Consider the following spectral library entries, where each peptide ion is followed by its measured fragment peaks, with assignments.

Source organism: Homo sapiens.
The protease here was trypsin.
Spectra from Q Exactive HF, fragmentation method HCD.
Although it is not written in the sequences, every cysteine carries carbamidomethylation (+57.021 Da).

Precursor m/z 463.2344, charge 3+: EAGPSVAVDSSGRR
m/z 847.43 (I 2) <y8>
m/z 830.41 (I 3) <y8-NH3>
m/z 707.37 (I 3)
m/z 706.37 (I 3)
m/z 677.33 (I 3) <y6>
m/z 660.31 (I 6) <y6-NH3>
m/z 594.31 (I 14) <y12++>
m/z 581.30 (I 2)
m/z 581.22 (I 3)
m/z 569.31 (I 3)
m/z 565.80 (I 9) <y11++>
m/z 562.31 (I 6) <y5>
m/z 545.28 (I 2) <y5-NH3>
m/z 522.77 (I 3)
m/z 517.27 (I 26) <y10++>
m/z 508.76 (I 3) <y10-NH3++>
m/z 508.27 (I 2) <y10-H2O++>
m/z 473.76 (I 22) <y9++>
m/z 470.24 (I 6)
m/z 445.12 (I 3)
m/z 431.09 (I 11)
m/z 429.09 (I 33)
m/z 424.22 (I 38) <y8++>
m/z 424.17 (I 2)
m/z 413.73 (I 3)
m/z 406.17 (I 7)
m/z 390.54 (I 2)
m/z 388.70 (I 6) <y7++>
m/z 377.54 (I 13) <y11+++>
m/z 361.03 (I 26)
m/z 359.03 (I 100)
m/z 341.02 (I 6)
m/z 339.17 (I 2) <y6++>
m/z 333.19 (I 2)
m/z 299.06 (I 2)
m/z 295.18 (I 2)
m/z 281.66 (I 14) <y5++>
m/z 258.15 (I 3) <internal-SVA>
m/z 242.11 (I 3) <internal-GPS>
m/z 225.04 (I 3)
m/z 224.10 (I 6) <internal-GPS-H2O>
m/z 223.06 (I 3)
m/z 217.08 (I 2)
m/z 214.12 (I 1)
m/z 207.11 (I 2)
m/z 201.09 (I 2) <b2>
m/z 183.08 (I 10) <b2-H2O>
m/z 175.12 (I 8) <y1>
m/z 173.09 (I 9) <a2>
m/z 171.11 (I 3)
m/z 171.08 (I 2)
m/z 167.08 (I 3)
m/z 167.06 (I 19)
m/z 159.11 (I 3)
m/z 157.10 (I 3)
m/z 155.08 (I 14)
m/z 145.36 (I 1)
m/z 145.31 (I 3)
m/z 145.26 (I 2)
m/z 143.12 (I 3)
m/z 141.10 (I 2)
m/z 136.08 (I 3)
m/z 129.10 (I 6)
m/z 127.09 (I 8)
Confidence in the match: 0.99